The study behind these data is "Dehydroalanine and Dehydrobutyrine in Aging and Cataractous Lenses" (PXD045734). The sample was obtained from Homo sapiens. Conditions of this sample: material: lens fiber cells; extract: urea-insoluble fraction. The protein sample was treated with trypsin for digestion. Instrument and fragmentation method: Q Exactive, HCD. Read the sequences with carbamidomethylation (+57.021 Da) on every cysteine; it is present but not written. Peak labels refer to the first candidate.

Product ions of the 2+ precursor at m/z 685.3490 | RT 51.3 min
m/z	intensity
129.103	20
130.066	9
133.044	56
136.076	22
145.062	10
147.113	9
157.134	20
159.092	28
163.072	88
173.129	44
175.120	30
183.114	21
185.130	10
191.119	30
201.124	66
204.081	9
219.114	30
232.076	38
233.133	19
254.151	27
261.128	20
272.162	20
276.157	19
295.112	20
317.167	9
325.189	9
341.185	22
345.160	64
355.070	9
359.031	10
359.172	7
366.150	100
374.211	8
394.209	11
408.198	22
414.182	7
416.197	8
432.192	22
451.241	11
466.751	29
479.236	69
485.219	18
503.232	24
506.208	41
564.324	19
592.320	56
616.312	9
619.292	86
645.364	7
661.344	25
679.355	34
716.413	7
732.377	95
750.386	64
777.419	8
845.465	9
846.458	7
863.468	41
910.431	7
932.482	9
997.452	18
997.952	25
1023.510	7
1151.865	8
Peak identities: 163.072 y2 +SG | 276.157 y3 +I | 219.114 b2 +AF | 366.150 b3 +M[+15.9949] | 479.236 b4 +I | 592.320 b5 +L | 679.355 b6 +S | 750.386 b7 +A | 863.468 b8 +L | 1023.510 b9 +C | 145.062 y2-H2O | 661.344 b6-H2O | 732.377 b7-H2O | 845.465 b8-H2O | 191.119 a2 | 451.241 a4 | 564.324 a5 | 254.151 internal-LSA-H2O | 272.162 internal-LSA | 345.160 internal-ALC | 374.211 internal-M[+15.9949]IL | 408.198 internal-FM[+15.9949]I | 416.197 internal-ALCA | 432.192 internal-SALC | 133.044 imm C(cam)
Proposed peptide: AFM[+15.9949]ILSALCAISG
Confidence: almost certain, 99%
Modifications: oxidation on M3
Theoretical neutral mass: 1368.6781 Da
Mass error: +3.9 ppm
Matched intensity: 55%
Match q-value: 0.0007
From protein: Lens fiber membrane intrinsic protein (LIM2, P55344)
Residues: 66-78
Organism: Homo sapiens
Observed mass: 1368.683 Da
Termini: one end was not made by the enzyme